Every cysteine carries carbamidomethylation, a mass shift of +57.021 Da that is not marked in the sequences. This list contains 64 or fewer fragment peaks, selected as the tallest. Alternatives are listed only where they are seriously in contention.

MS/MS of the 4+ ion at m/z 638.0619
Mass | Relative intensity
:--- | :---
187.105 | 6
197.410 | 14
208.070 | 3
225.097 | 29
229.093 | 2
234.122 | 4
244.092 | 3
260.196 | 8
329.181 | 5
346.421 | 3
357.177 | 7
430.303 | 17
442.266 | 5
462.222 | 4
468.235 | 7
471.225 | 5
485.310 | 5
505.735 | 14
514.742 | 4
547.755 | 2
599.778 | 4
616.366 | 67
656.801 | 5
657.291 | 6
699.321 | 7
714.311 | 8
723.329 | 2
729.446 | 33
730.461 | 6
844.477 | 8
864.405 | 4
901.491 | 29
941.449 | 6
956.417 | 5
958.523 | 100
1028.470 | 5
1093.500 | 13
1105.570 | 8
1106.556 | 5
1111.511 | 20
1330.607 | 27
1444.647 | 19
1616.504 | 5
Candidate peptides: {"SHSRPTTSSSTSNNFGGDIGEGLIK": "99%"}
PTMs: none | Theoretical neutral mass: 2548.2154 Da | Bond coverage: 13 of 24 | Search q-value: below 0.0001 | Species: Sordaria macrospora | Stretches of unproven order: S1-H2, S3-R4, P5-S9, T11-N13, G20-E21, G22-L23, I24-K25
Peak annotations: 260.20 is y2; 430.30 is y4; 616.37 is y6; 729.45 is y7; 844.48 is y8; 901.49 is y9; 958.52 is y10; 1105.57 is y11; 225.10 is b2; 468.24 is b4; 941.45 is b9; 471.23 is b9^2; 1028.47 is b10; 514.74 is b10^2; 1330.61 is b13; 1444.65 is b14; 462.22 is b9-H2O^2; 505.74 is b10-H2O^2; 1111.51 is b11-H2O; 599.78 is b12-H2O^2; 656.80 is b13-H2O^2; 657.29 is b13-NH3^2; 714.31 is b14-NH3^2; 229.09 is NN internal; 244.09 is GEG internal; 357.18 is IGEG internal

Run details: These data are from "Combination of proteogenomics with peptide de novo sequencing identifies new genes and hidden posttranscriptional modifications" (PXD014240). Organism(s): Sordaria macrospora. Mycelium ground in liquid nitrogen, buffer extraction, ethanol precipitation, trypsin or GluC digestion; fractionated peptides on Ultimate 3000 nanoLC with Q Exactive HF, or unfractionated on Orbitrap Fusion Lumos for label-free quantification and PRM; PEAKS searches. Proteins were proteolysed with trypsin.